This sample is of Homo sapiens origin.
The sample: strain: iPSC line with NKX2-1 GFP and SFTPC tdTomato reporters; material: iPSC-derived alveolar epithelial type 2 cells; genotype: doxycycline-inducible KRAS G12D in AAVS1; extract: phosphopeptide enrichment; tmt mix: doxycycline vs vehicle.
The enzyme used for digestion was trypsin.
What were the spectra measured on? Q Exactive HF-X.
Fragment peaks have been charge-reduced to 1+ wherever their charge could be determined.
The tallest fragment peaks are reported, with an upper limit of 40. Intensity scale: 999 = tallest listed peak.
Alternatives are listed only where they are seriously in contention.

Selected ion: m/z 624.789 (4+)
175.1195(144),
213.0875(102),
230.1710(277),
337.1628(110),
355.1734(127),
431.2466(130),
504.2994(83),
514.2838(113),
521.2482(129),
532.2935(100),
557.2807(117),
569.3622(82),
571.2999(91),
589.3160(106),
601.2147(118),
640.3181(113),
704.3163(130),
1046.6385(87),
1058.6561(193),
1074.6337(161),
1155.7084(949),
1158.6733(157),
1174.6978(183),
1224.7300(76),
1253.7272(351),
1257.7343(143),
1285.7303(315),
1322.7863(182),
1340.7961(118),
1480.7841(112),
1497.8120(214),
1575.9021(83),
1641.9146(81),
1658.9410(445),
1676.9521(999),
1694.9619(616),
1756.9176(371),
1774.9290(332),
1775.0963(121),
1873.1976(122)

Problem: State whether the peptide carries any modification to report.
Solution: Yes, record a TMT 6/10/11-plex tag on the N-terminus, a TMT 6/10/11-plex tag on K6, phosphorylation on T7, oxidation on M12 and phosphorylation on S13.

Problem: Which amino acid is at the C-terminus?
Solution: The residue is arginine (R).

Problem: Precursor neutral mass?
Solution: 2495.127 Da; that is (m/z − 1.00728) times 4.

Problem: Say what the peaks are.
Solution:
- y1, 175.1195
- b2, 431.2466
- b3, 532.2935
- b4, 589.3160
- b6, 1074.6337
- y5-H3PO4, 557.2807
- y6-H3PO4, 704.3163
- b3-H2O, 514.2838
- b4-H2O, 571.2999
- b8-H3PO4, 1285.7303
- b10-H3PO4, 1497.8120
- a3, 504.2994
- a6, 1046.6385
- cleaved tag, 230.1710

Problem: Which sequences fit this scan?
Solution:
1) [+229.1629]-SNTGQK[+229.1629]T[+79.9663]QPDVM[+15.9949]S[+79.9663]QNAR	0.99

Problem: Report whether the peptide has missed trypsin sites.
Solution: 1, namely after K6.

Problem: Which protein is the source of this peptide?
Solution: Serine/threonine-protein kinase SMG1 (SMG1, Q96Q15), residues 3544 to 3560.

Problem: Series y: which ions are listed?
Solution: y1.

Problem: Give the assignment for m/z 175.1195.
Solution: The identity of the m/z 175.1195 peak is y1: the last residue (R), charge 1+.